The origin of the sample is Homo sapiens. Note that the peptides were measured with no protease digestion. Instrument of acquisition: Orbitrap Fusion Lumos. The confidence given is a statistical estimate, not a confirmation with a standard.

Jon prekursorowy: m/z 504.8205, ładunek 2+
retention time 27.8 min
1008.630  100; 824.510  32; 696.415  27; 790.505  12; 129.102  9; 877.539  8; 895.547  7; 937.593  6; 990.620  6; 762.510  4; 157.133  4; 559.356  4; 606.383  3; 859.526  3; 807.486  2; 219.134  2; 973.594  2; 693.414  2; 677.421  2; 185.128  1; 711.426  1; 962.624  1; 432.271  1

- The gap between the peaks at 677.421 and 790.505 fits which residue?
  Delta = 113.084; match: leucine or isoleucine (L/I) (residue mass 113.084).

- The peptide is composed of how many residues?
  9 amino acid residues.

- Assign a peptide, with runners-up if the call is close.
  ALKHRALSL, 0.99

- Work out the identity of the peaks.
  a(2) at 157.133 | b(2) at 185.128 | y(2) at 219.134 | b(4)-H2O at 432.271 | y(5) at 559.356 | b(5) at 606.383 | b(6) at 677.421 | y(6) at 696.415 | a(7) at 762.510 | b(7) at 790.505 | y(7)-NH3 at 807.486 | y(7) at 824.510 | b(8)-H2O at 859.526 | b(8) at 877.539 | y(8) at 937.593 | prec at 1008.630

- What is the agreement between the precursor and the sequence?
  Error in ppm: +2.4 (calculated m/z 504.8193).